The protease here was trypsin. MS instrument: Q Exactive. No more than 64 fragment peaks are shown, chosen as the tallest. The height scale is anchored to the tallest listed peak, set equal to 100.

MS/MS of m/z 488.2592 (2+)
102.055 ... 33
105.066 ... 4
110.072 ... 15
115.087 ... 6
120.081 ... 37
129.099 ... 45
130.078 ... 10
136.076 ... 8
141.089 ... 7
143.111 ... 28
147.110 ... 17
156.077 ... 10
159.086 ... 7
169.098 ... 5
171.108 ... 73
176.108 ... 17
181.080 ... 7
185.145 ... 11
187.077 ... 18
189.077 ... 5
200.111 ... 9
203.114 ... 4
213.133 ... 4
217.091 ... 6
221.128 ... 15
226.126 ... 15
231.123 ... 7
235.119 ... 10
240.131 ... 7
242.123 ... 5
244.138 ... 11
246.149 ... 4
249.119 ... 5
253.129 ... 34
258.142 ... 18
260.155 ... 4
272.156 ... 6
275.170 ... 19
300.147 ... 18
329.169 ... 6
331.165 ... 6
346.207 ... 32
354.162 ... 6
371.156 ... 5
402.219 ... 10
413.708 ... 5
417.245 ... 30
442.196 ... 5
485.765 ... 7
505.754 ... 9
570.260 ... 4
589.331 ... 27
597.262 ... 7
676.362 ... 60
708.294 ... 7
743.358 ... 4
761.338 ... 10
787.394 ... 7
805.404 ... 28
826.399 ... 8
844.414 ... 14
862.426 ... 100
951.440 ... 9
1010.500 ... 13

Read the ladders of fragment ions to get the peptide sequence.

The precursor has m/z 488.2592 and charge 2+, which gives a neutral mass of 974.504 Da.

Stepping through the y ions from the C-terminus, beginning from water plus a proton (19.018):
y1 147.110: +128.092 = K
y2 275.170: +128.060 = Q
y3 346.207: +71.037 = A
y4 417.245: +71.038 = A
y6 589.331: +172.086 = possibly A + T
y7 676.362: +87.031 = S
y8 805.404: +129.042 = E
y9 862.426: +57.022 = G
Remainder from the last y ion to MH+: 113.09 = L/I

Partial sequence: LGES(172.086 Da)AAQK. Each L may be isoleucine.

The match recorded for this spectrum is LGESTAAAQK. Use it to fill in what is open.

Gap 172.086 -> TA (172.085)
Calculated mass 974.503 Da; observed 974.504 Da.

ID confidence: 99%
Peak annotations:
ion	m/z
E immonium	102.055
y1	147.110
y2-NH3	258.142
y2	275.170
y3	346.207
y4	417.245
y6	589.331
y7	676.362
y8-H2O	787.394
y8	805.404
y9-H2O	844.414
y9	862.426